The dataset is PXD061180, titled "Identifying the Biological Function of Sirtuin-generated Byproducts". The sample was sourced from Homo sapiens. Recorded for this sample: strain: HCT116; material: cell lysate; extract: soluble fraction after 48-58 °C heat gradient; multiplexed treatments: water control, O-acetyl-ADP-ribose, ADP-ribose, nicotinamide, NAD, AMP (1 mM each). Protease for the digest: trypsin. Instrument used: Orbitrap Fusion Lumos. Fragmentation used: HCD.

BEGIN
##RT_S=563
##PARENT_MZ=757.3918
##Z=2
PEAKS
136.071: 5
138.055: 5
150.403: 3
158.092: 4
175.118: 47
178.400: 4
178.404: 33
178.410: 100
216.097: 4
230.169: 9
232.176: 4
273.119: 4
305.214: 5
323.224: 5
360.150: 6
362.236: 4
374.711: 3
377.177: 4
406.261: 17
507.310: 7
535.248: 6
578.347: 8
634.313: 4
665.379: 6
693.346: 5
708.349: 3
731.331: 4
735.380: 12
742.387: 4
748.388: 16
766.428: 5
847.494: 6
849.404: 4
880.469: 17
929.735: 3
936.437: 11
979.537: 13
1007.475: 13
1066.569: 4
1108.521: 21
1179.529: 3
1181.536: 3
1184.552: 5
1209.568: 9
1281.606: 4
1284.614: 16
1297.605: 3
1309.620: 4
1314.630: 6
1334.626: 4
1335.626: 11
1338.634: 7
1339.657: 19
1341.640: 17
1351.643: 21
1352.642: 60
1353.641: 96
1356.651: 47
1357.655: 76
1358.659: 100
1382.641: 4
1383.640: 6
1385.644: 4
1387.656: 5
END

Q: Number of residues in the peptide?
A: Its length is 12 residues.

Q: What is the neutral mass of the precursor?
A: Neutral mass = 2 × (m/z − 1.00728) = 1512.769 Da.

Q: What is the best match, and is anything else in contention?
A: (+304.21)-TTASTNVSASDR (prob. 0.99)

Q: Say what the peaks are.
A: y(1)-NH3 (158.09) | y(1) (175.12) | y(2)-NH3 (273.12) | tag ion (305.21) | y(3)-NH3 (360.15) | y(3) (377.18) | b(1) (406.26) | b(2) (507.31) | y(5) (535.25) | b(3) (578.35) | y(6) (634.31) | b(4) (665.38) | y(7)-NH3 (731.33) | prec-H2O++ (748.39) | b(5) (766.43) | y(8) (849.40) | b(6) (880.47) | y(9) (936.44) | b(7) (979.54) | y(10) (1007.48) | b(8) (1066.57) | y(11) (1108.52) | b(11) (1339.66)

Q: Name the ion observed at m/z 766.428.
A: m/z 766.428 is identified as b(5), representing the first 5 residues (TTAST), charge 1+.